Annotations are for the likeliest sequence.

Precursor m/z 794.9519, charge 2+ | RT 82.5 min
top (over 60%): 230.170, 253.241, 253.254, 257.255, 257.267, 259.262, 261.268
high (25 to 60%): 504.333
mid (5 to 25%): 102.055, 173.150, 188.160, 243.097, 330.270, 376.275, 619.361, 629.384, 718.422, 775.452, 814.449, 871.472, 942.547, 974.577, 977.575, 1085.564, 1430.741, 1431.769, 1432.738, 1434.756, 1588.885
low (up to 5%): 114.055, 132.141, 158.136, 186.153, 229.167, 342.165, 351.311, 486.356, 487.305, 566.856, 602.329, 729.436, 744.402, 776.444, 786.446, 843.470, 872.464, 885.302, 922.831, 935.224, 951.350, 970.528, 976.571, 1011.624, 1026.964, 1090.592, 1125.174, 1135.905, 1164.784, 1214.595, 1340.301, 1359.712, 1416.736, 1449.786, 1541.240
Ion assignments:
mz,ion
376.28,y1 +K(+229.16)
504.33,y2 +Q
619.36,y3 +D
718.42,y4 +V
775.45,y5 +G
566.86,y6++ +K(+229.16)
114.06,b1 +(+42.01)-A
243.10,b2 +E
342.17,b3 +V
814.45,b5 +DK(+229.16)
871.47,b6 +G
1085.56,b8 +VD
487.31,y2-NH3
602.33,y3-NH3
843.47,a6
1588.89,parent
102.06,imm(E)
230.17,cleaved tag
Top hit: (+42.01)-AEVDK(+229.16)GVDQK(+229.16) (0.99)
PTMs: acetylation on the N-terminus, a TMT 6/10/11-plex tag on K5 and a TMT 6/10/11-plex tag on K10
Chemical formula: C63[13C]8H119N15[15N]2O23
Calculated monoisotopic mass: 1587.8874 Da
Bonds covered: 9 of 9
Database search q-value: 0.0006
Protein match: Wolfamin (MGAL_10B060138, A0A8B6EXV9)
Species: Mytilus galloprovincialis
Measured neutral mass: 1587.889 Da

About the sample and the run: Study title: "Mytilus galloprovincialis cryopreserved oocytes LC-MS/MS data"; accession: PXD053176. The biological material was derived from Mytilus galloprovincialis. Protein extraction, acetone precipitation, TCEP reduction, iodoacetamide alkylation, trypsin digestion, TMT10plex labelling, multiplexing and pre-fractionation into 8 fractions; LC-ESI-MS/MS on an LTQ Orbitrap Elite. The protease here was trypsin. Data were collected on LTQ Orbitrap Elite.